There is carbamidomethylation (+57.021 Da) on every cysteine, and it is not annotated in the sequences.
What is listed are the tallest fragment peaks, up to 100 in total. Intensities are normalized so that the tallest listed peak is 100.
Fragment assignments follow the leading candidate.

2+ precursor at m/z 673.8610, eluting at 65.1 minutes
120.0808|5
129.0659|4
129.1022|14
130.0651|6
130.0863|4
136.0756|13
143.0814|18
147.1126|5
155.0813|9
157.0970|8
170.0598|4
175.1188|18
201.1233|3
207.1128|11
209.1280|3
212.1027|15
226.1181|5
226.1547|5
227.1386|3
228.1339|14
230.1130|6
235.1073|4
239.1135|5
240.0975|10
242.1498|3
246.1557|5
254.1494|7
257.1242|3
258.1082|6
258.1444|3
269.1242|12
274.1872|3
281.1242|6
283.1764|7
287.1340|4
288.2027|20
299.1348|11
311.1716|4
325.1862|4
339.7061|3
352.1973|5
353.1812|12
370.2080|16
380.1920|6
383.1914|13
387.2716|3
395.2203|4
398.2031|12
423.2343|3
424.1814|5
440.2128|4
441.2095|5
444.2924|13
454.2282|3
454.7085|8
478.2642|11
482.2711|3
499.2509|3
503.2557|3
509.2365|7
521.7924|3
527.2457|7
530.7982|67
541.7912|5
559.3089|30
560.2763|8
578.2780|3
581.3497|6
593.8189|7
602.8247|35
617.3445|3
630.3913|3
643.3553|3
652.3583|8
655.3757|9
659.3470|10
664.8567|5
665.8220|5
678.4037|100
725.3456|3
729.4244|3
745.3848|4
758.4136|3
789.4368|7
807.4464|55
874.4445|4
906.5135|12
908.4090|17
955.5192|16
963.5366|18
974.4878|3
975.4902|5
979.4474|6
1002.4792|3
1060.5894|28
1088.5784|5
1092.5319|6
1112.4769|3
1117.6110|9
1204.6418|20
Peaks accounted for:
175.1188	y1
288.2027	y2
387.2716	y3
444.2924	y4
581.3497	y5
678.4037	y6
339.7061	y6^2+
807.4464	y7
906.5135	y8
963.5366	y9
482.2711	y9^2+
1060.5894	y10
530.7982	y10^2+
1117.6110	y11
559.3089	y11^2+
1204.6418	y12
602.8247	y12^2+
143.0814	b1
230.1130	b2
287.1340	b3
441.2095	b5
789.4368	y7-H2O
395.2203	y7-H2O^2+
521.7924	y10-H2O^2+
593.8189	y12-H2O^2+
212.1027	b2-H2O
269.1242	b3-H2O
664.8567	parent-H2O^2+
129.1022	internal GV-CO
155.0813	internal GP
157.0970	internal GV
254.1494	internal PGV
299.1348	internal SGPG
311.1716	internal GPGV
383.1914	internal PGVE
Best candidate: (carb)-VSGPGVEPHGVLR [highly likely, 85%]
Error: -2.1 ppm | Matched intensity: 60% | Bond coverage: 12 of 12 | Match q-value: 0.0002 | Protein: Filamin-C (FLNC, Q14315) | Protein positions: 1255-1267 | Residues the ladder does not order: none

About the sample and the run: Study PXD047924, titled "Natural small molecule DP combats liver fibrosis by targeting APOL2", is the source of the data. Sample source (organism): Homo sapiens. The sample: strain: LX-2; material: hepatic stellate cells (live-cell labeling); comparison: 20 µM DP-PT probe versus 20 µM DP-PT probe plus 100 µM DP. Digestion was done with trypsin. Fragmentation: HCD; instrument: Q Exactive.